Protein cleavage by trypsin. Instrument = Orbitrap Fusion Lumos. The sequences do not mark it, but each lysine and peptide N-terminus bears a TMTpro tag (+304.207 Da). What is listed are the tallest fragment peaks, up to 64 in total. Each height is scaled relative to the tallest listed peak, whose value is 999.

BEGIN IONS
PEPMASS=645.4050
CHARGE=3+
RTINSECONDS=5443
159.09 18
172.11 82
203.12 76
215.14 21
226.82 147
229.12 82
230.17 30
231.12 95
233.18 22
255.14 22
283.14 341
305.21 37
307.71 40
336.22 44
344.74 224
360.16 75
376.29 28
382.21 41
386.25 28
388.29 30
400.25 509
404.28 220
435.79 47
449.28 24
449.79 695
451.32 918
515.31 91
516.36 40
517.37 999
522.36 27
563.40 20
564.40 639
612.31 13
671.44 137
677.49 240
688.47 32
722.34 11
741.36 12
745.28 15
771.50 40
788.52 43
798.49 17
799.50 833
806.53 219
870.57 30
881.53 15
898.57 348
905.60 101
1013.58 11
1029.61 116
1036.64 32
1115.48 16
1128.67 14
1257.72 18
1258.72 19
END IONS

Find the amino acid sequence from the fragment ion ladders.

Neutral mass 1933.193 Da (precursor m/z 645.4050, 3+).

For the y series, read from the C-terminus and start from water plus a proton (19.018):
y1 451.32: +432.30 = K(+304.21)
y2 564.40: +113.08 = L/I
y3 677.49: +113.09 = L/I
y4 806.53: +129.04 = E
y5 905.60: +99.07 = V
y6 1036.64: +131.04 = M
From the end of the y ladder to the whole peptide (MH+): 897.56 = a gap (residues unknown)

b series, reading in from the N-terminus, initial value a proton (1.007):
b1 404.28: +403.27 = V with the terminal +304.21
b2 517.37: +113.09 = L/I
b4 671.44: +154.07 = tentatively G + P, order unknown
b5 799.50: +128.06 = Q
b6 898.57: +99.07 = V
b7 1029.61: +131.04 = M
b8 1128.67: +99.06 = V
b9 1257.72: +129.05 = E
Delta mass, final b ion to full peptide (MH+ minus water): 658.47 = a gap (residues unknown)

That gives VL[154.07 Da]QVMVELLK; these steps do not settle the rest. L is written for L/I.

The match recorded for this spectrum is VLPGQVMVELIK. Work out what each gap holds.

The gap of 154.07 is PG, calculated 154.074.
Its calculated mass is 1933.193 Da, and the precursor gives 1933.193.

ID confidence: high
Fragment matches: 517.37 -> b2; 451.32 -> y1; 799.50 -> b5; 564.40 -> y2; 898.57 -> b6; 283.14 -> int. PGQ; 677.49 -> y3; 404.28 -> b1; 806.53 -> y4; 671.44 -> b4; 1029.61 -> b7; 905.60 -> y5; 231.12 -> int. VM; 229.12 -> int. VE; 203.12 -> int. VM-CO; 360.16 -> int. MVE; 788.52 -> y4-H2O; 382.21 -> int. PGQV; 771.50 -> a5; 305.21 -> whole tag; 1036.64 -> y6; 870.57 -> a6; 376.29 -> a1; 1258.72 -> b9 isotope; 1257.72 -> b9; 881.53 -> b6-NH3; 1128.67 -> b8; 612.31 -> int. PGQVMV